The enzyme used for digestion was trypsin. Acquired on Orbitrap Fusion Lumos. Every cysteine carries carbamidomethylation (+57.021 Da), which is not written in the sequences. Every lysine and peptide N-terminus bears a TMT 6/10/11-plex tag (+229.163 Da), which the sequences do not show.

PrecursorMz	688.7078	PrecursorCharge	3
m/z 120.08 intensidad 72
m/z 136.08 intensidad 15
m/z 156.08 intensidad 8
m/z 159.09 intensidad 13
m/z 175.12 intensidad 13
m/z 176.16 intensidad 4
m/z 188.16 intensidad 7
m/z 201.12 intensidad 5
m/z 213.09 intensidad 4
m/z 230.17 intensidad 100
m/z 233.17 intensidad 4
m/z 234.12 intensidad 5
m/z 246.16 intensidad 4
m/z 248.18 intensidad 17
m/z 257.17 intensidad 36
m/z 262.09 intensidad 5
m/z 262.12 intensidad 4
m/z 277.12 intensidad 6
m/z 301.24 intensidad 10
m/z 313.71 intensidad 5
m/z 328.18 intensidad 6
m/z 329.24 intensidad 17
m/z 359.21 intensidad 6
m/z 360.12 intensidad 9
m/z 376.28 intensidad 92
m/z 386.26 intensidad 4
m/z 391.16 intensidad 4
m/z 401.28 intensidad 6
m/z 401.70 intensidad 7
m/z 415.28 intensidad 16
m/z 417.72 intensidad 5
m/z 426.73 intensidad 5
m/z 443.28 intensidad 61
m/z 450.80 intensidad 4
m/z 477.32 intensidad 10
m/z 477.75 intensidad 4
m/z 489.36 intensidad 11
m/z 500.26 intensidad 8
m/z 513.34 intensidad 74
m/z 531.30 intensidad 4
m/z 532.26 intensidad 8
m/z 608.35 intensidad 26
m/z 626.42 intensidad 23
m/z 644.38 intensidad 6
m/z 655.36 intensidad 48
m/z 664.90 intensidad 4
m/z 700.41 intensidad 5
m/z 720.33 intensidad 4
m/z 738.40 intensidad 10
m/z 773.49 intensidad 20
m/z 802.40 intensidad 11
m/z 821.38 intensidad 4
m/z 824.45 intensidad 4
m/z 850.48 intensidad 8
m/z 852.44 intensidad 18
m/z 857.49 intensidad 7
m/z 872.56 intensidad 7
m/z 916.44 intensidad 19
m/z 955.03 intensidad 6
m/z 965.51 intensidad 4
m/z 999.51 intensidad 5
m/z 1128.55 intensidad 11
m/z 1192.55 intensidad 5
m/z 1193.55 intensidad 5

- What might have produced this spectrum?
  VNPDM(+15.99)NFEVFIHK
Confidence in the match: firm, 99%

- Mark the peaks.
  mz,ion
376.28,y1
513.34,y2
257.17,y2^2+
626.42,y3
313.71,y3^2+
773.49,y4
872.56,y5
329.24,b1
443.28,b2
655.36,b4
802.40,b5
916.44,b6
1192.55,b8
738.40,b5-CH4SO
852.44,b6-CH4SO
999.51,b7-CH4SO
1128.55,b8-CH4SO
301.24,a1
415.28,a2
213.09,internal-PD
234.12,internal-NF-CO
262.09,internal-M(+15.99)N
262.12,internal-NF
277.12,internal-FE
360.12,internal-PDM(+15.99)
391.16,internal-NFE
120.08,immonium F
230.17,cleaved tag
1193.55,b8 isotope

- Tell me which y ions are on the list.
  y1, y2, y3, y4 and y5.

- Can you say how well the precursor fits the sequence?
  The m/z calculates to 688.7045, so the error is +4.8 ppm.